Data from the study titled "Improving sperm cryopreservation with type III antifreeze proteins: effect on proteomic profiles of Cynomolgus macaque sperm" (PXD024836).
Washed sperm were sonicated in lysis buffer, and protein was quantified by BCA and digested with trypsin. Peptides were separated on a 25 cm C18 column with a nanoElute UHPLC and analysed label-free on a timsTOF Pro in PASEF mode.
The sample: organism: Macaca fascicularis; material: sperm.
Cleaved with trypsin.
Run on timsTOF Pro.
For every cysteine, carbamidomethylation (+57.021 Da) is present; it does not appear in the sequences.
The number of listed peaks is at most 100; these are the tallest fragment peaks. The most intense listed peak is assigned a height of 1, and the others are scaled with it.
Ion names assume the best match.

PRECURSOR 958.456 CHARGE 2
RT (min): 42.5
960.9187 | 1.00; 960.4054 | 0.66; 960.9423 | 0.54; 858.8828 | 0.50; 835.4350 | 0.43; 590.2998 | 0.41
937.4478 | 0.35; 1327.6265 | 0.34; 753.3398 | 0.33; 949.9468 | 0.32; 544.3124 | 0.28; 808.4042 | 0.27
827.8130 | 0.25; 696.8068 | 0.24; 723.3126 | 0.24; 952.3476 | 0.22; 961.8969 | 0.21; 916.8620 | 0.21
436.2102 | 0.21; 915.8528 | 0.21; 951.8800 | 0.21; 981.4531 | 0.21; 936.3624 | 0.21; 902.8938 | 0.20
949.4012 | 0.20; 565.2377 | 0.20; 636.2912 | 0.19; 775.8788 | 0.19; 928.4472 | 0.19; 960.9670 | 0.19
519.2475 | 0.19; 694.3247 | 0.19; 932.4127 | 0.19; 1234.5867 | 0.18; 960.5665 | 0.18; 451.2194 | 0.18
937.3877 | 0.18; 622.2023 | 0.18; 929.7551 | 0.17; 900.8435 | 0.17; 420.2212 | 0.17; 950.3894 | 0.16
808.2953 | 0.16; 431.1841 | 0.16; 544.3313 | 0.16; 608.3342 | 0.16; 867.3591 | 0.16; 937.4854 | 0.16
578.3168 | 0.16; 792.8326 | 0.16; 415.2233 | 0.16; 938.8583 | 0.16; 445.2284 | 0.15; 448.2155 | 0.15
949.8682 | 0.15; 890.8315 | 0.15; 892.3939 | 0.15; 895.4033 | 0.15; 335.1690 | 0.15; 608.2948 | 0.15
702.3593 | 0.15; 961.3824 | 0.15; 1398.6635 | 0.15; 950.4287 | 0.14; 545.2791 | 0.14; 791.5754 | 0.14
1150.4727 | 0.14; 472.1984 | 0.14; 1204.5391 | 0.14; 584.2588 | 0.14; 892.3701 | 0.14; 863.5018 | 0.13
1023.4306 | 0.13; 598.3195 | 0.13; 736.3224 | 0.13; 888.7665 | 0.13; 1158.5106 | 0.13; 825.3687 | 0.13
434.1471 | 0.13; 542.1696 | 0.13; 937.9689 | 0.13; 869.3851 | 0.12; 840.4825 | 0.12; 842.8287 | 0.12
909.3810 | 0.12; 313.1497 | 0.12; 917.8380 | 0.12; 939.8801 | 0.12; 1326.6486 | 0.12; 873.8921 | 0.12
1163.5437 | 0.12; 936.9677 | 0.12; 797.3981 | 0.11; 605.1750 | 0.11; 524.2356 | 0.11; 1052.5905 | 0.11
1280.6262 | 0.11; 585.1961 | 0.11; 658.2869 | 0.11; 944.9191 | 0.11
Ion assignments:
m/z 544.31: y4
m/z 835.44: y6
m/z 1326.65: y10
m/z 448.22: b3
m/z 519.25: b4
m/z 590.30: b5
m/z 753.34: b6
m/z 431.18: b3-17
m/z 736.32: b6-17
m/z 420.22: a3
m/z 949.95: precursor-17(2+)
Possible identities:
1. FEK[Carbamyl]AAYDNVYQQLQR (prob. 25%)